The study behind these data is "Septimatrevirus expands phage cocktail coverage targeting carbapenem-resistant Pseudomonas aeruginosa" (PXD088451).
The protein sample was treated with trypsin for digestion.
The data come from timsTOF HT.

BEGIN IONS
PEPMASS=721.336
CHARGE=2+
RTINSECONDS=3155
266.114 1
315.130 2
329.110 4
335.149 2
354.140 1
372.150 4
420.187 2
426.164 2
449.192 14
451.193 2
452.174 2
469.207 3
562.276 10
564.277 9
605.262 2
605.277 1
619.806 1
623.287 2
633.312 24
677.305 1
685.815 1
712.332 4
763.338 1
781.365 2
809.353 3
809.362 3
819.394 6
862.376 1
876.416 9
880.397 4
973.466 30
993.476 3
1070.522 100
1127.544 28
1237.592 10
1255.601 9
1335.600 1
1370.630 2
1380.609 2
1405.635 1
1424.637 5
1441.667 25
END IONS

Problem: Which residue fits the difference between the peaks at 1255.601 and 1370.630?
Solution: The two peaks differ by 115.029; this matches aspartate (D), residue mass 115.027.

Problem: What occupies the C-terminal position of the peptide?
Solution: The residue is arginine (R).

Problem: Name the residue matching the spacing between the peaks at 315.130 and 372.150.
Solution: The gap equals 57.020 and corresponds to glycine (G), which has a residue mass of 57.021.

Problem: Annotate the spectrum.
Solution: 315.130 (b3), 335.149 (y2), 354.140 (b4-H2O), 372.150 (b4), 449.192 (y3), 451.193 (b5-H2O), 452.174 (b5-NH3), 469.207 (b5), 562.276 (y4), 564.277 (y10^2), 605.262 (b7-H2O), 623.287 (b7), 633.312 (y5), 677.305 (y12-NH3^2), 685.815 (y12^2), 712.332 (parent-H2O^2), 781.365 (a8), 809.362 (b8), 819.394 (y6), 862.376 (b9-H2O), 876.416 (y7), 880.397 (b9), 973.466 (y8), 993.476 (b10), 1070.522 (y9), 1127.544 (y10), 1255.601 (y11), 1370.630 (y12), 1441.667 (parent)

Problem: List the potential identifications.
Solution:
* ADQGPPGWAINC(+57.02)R | 99%

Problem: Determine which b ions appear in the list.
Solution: b3, b4, b5, b7, b8, b9 and b10.

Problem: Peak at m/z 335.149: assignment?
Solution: It is y2 at m/z 335.149: the last 2 residues (CR), charge 1+.